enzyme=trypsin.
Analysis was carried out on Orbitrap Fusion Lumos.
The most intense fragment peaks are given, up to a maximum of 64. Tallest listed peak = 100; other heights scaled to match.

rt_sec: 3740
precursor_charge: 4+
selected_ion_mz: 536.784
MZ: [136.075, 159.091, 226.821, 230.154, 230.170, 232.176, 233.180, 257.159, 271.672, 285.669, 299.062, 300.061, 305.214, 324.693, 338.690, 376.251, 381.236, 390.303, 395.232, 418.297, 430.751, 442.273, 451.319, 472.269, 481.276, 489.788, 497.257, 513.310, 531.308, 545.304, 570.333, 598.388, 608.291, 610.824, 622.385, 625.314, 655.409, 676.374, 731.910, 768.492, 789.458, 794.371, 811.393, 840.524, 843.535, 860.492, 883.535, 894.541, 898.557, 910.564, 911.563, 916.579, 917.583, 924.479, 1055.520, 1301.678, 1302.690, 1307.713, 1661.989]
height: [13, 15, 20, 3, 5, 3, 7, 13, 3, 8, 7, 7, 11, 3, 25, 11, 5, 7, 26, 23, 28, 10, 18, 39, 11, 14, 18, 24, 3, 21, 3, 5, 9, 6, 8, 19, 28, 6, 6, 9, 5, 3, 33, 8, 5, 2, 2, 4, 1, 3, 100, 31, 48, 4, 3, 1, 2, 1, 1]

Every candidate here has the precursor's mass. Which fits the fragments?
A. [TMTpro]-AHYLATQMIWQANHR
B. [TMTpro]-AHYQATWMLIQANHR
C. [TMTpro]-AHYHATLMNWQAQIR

[TMTpro]-AHYLATQMIWQANHR, candidate A.

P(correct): 99%
Ion assignments:
m/z 497.257: y4
m/z 625.314: y5
m/z 811.393: y6
m/z 924.479: y7
m/z 1055.520: y8
m/z 376.251: b1
m/z 513.310: b2
m/z 257.159: b2++
m/z 676.374: b3
m/z 338.690: b3++
m/z 789.458: b4
m/z 395.232: b4++
m/z 860.492: b5
m/z 430.751: b5++
m/z 481.276: b6++
m/z 545.304: b7++
m/z 610.824: b8++
m/z 608.291: y5-NH3
m/z 794.371: y6-NH3
m/z 472.269: b6-H2O++
m/z 136.075: imm(Y)
m/z 159.091: imm(W)
m/z 305.214: cleaved tag